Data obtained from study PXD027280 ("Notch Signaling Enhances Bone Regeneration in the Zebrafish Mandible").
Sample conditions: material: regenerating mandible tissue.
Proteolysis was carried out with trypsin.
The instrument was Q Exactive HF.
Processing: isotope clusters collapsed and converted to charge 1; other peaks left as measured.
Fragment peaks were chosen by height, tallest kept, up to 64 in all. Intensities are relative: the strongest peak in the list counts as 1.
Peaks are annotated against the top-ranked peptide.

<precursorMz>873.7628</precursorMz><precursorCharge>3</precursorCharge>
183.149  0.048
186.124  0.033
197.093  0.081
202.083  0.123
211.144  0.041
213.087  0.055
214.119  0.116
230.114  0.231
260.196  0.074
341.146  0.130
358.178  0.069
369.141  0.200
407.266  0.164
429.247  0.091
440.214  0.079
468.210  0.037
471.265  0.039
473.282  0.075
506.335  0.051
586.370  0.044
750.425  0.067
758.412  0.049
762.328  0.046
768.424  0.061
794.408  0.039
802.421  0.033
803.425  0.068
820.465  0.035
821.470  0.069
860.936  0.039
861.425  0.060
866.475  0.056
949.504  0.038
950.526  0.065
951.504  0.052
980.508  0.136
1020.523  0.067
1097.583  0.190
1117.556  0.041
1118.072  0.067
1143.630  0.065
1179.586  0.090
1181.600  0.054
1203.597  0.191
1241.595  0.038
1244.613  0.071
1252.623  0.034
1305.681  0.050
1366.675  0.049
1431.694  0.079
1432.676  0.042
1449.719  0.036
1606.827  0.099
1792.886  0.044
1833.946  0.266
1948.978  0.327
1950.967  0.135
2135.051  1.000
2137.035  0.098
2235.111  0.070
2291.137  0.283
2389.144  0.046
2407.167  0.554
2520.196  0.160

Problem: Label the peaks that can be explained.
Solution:
260.196  y2 +LK
407.266  y3 +F
506.335  y4 +V
866.475  y7 +C[+57.0215]SL
1449.719  y12
803.425  y13^2 +R
860.936  y14^2 +D
1833.946  y15 +L
1948.978  y16 +D
2135.051  y17 +W
1117.556  y18^2 +V
2291.137  y19 +G
1203.597  y20^2 +N[+0.9840]
2520.196  y21 +N
214.119  b2 +VN
1431.694  y12-H2O
1432.676  y12-NH3
794.408  y13-H2O^2
2389.144  y20-NH3
197.093  b2-NH3
369.141  b4-NH3
468.210  b5-NH3
186.124  a2
183.149  internal-PL-CO
211.144  internal-PL

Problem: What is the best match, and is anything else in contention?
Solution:
* VNN[+0.9840]GVWDLDRPLEEDC[+57.0215]SLVFLK: 95%

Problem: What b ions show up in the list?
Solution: b2.

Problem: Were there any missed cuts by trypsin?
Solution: Missed cleavages: none.

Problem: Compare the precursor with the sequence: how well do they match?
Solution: That is an error of -0.8 ppm, since the calculated m/z is 873.7635.